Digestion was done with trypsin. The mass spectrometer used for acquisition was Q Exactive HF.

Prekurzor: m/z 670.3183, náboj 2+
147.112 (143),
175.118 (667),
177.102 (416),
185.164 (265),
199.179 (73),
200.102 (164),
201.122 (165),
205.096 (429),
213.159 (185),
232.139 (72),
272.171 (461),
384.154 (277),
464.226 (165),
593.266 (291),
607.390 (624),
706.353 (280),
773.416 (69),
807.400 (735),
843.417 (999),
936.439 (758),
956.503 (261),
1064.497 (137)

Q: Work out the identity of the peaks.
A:
175.118,y1
177.102,a2
200.102,int(AQ)
205.096,b2
232.139,y2
464.226,y4
593.266,y5
706.353,y6
807.400,y7
936.439,y8
1064.497,y9

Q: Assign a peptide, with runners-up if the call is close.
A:
1. GFAQETLETMGR | confident

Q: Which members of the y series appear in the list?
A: y1, y2, y4, y5, y6, y7, y8 and y9.

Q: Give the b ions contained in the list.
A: b2.